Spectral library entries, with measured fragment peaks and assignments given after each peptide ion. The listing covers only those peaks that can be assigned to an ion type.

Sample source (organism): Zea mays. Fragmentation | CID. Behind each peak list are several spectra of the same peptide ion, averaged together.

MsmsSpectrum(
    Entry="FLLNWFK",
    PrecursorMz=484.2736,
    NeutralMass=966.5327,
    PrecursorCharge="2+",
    mz=[228.128,233.162,261.155,277.149,294.176,341.210,414.205,448.186,480.253,527.286,561.276,577.266,578.260,594.294,657.334,674.362,690.353,707.375,820.459],
    intensity=[6,10,5,2,14,4,11,8,20,5,7,8,4,33,2,2,7,100,50],
    ion=["int LN","a2","b2","y2-NH3","y2","int LLN","int LNW","int NWF","y3","int LLNW","int LNWF","y4-NH3","y4-NH3+i","y4","b5-NH3","b5","y5-NH3","y5","y6"]
)
ID confidence: near certain

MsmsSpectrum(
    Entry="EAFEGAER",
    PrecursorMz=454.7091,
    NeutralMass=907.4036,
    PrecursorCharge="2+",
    mz=[304.155,387.139,415.184,432.211,516.210,543.251,561.254,690.312,691.296,708.319,779.358],
    intensity=[8,4,5,65,7,17,100,17,7,85,22],
    ion=["y2","int EGAE","y4-NH3","y4","b5-H2O","y5-H2O","y5","y6-H2O","y6-NH3","y6","y7"]
)
ID confidence: near certain

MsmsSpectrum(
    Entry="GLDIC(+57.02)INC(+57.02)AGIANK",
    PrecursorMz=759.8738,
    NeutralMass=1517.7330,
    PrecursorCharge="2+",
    mz=[261.153,286.133,332.188,371.223,389.146,399.218,445.269,502.292,531.253,541.234,559.247,560.763,573.327,617.299,644.343,672.332,733.356,847.402,960.481,1103.495,1120.515],
    intensity=[9,34,34,19,8,22,9,25,9,8,48,12,28,21,9,9,19,100,81,10,94],
    ion=["y2","b3","y3","a4","int DIC(+57.02)","b4","y4","y5","a5","b5-H2O","b5","y10^2","y6","y11^2","a6","b6","y7","y8","y9","y10-NH3","y10"]
)
ID confidence: near certain